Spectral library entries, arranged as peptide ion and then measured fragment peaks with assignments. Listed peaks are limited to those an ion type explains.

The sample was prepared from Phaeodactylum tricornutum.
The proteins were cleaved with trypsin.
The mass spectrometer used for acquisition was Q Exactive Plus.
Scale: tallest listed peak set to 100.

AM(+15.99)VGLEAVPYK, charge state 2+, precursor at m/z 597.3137
(84.045,28) [immonium E-18],(84.081,36) [immonium K-17],
(86.097,100) [immonium L/I],(102.055,17) [immonium E],
(129.102,54) [y(1)-18],(130.086,13) [y(1)-17],
(136.075,66) [immonium Y],(147.112,23) [y(1)],
(155.081,9) [b(2)-64],(219.079,21) [b(2)],
(254.148,7) [b(3)-64],(300.155,3) [GLE internal],
(310.176,7) [y(2)],(318.147,5) [b(3)],
(371.193,6) [GLEA internal],(407.228,34) [y(3)],
(706.371,3) [y(6)],(876.486,6) [y(8)]
Certainty: very high

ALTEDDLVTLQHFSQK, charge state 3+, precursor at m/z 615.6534
(129.101,64) [y(1)-18],(130.085,18) [y(1)-17],
(147.112,29) [y(1)],(157.133,100) [a(2)],
(185.128,30) [b(2)],(268.163,18) [b(3)-18],
(362.201,12) [y(3)],(509.268,13) [y(4)],
(646.324,24) [y(5)],(757.361,13) [y(6)-17],
(774.378,6) [y(6)],(887.465,16) [y(7)],
(988.516,52) [y(8)],(1087.596,21) [y(9)]
Certainty: very high

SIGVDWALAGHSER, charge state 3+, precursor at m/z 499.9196
(110.071,9) [immonium H],(158.092,4) [y(1)-17],
(159.091,22) [immonium W],(173.128,100) [a(2)],
(175.118,31) [y(1)],(183.112,6) [b(2)-18],
(201.123,42) [b(2)],(258.144,7) [b(3)],
(373.149,7) [DWA internal],(391.194,5) [y(3)],
(528.249,5) [y(4)],(585.271,19) [y(5)],
(656.309,30) [y(6)],(769.393,26) [y(7)],
(840.429,24) [y(8)],(1026.510,5) [y(9)],
(1141.526,5) [y(10)]
Certainty: very high

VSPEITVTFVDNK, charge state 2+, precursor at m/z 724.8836
(102.055,20) [immonium E],(120.080,81) [immonium F],
(129.102,83) [y(1)-18],(130.086,25) [y(1)-17],
(147.112,36) [y(1)],(159.112,37) [a(2)],
(187.107,33) [b(2)],(244.128,22) [y(2)-17],
(261.154,71) [y(2)],(284.160,8) [b(3)],
(296.123,9) [SPE-18 internal],(302.169,8) [TVT internal],
(314.132,26) [SPE internal],(329.144,8) [VDN internal],
(340.185,66) [PEI internal],(359.154,11) [y(3)-17],
(376.180,45) [y(3)],(413.198,12) [b(4)],
(427.219,11) [SPEI internal],(441.233,27) [PEIT internal],
(463.215,13) [TFVD internal],(475.248,33) [y(4)],
(540.298,9) [PEITV internal],(622.317,37) [y(5)],
(631.832,33) [y(11)^2],(822.429,42) [y(7)],
(906.445,8) [y(8)-17],(923.477,100) [y(8)],
(1036.562,73) [y(9)],(1165.603,30) [y(10)],
(1262.655,19) [y(11)]
Certainty: very high

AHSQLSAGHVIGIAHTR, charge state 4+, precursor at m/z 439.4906
(157.108,7) [y(1)-18],(158.092,10) [y(1)-17],
(175.118,93) [y(1)],(181.107,35) [a(2)],
(207.115,27) [y(3)^2],(209.103,100) [b(2)],
(216.097,34) [SAG internal],(242.634,7) [y(4)^2],
(266.123,13) [AGH internal],(276.166,37) [y(2)],
(278.124,8) [b(3)-18],(296.134,7) [b(3)],
(327.684,7) [y(6)^2],(335.197,6) [y(9)^3],
(353.155,14) [HSQ internal],(396.197,9) [y(3)-17],
(406.183,7) [b(4)-18],(407.240,8) [GHVI internal],
(413.225,52) [y(3)],(445.217,32) [b(9)^2],
(467.238,9) [y(4)-17],(484.260,44) [y(4)],
(566.314,10) [y(11)^2],(609.830,7) [y(12)^2],
(610.330,7) [y(12)^2 M+1],(654.368,87) [y(6)],
(677.345,8) [b(7)-18],(767.450,52) [y(7)],
(866.520,33) [y(8)]
Certainty: very high

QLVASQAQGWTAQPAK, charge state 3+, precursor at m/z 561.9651
(129.102,64) [y(1)-18],(130.086,27) [y(1)-17],
(147.112,43) [y(1)],(159.091,45) [immonium W],
(201.122,9) [y(2)-17],(214.154,18) [a(2)],
(218.149,11) [y(2)],(224.139,8) [b(2)-18],
(242.149,20) [b(2)],(287.134,8) [ASQ internal],
(297.192,7) [y(3)-18],(301.150,7) [TAQ internal],
(315.202,100) [y(3)],(323.208,4) [b(3)-18],
(324.190,18) [b(3)-17],(341.219,12) [b(3)],
(394.243,10) [b(4)-18],(395.229,8) [b(4)-17],
(412.254,9) [b(4)],(425.251,6) [y(4)-18],
(426.233,16) [y(4)-17],(481.273,9) [b(5)-18],
(484.747,7) [y(9)-18^2],(499.287,4) [b(5)],
(514.298,15) [y(5)],(609.337,12) [b(6)-18],
(615.345,35) [y(6)],(627.341,9) [b(6)],
(681.360,7) [b(7)-17],(801.427,12) [y(7)],
(858.444,34) [y(8)],(969.484,8) [y(9)-17],
(986.501,8) [y(9)]
Certainty: very high